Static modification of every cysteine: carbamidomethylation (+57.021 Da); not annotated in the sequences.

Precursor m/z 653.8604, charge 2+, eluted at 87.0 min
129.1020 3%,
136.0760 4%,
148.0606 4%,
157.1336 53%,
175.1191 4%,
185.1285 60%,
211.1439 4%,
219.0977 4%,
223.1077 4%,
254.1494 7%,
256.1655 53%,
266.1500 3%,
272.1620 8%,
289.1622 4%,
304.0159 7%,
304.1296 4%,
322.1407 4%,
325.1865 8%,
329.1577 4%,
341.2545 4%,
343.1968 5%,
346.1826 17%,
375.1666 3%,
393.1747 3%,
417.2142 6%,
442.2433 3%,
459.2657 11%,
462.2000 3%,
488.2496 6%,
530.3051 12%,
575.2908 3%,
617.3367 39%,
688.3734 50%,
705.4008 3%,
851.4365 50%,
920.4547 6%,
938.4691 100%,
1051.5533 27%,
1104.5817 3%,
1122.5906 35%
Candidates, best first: {"AIALSYASAIGGGR": "very strong, 99%"}
Modified residues: none
Elemental formula: C57H95N17O18
Calculated mass: 1305.7041 Da
Error: +1.6 ppm
Backbone bonds with an ion: 11 of 13
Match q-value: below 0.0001
Assignments:
- 938.4691: y10
- 185.1285: b2
- 157.1336: a2
- 256.1655: b3
- 688.3734: y8
- 851.4365: y9
- 617.3367: y7
- 1122.5906: y12
- 1051.5533: y11
- 346.1826: y4
- 530.3051: y6
- 459.2657: y5
- 272.1620: internal-ALS
- 254.1494: internal-ALS-H2O
- 417.2142: y9-H2O²⁺
- 920.4547: y10-H2O
- 343.1968: internal-ASAI
- 304.1296: internal-SYA-H2O
- 175.1191: y1
- 136.0760: immonium Y
- 289.1622: y3
- 329.1577: y4-NH3
- 322.1407: internal-SYA
- 1104.5817: y12-H2O
- 393.1747: internal-YASA
- 442.2433: y5-NH3

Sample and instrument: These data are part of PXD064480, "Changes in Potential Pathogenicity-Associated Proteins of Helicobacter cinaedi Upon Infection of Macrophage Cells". Sample origin: Helicobacter cinaedi CCUG 18818 = ATCC BAA-847. Recorded for this sample: strain: ATCC BAA-847. Protease for the digest: trypsin. The mass spectrometer was Q Exactive HF.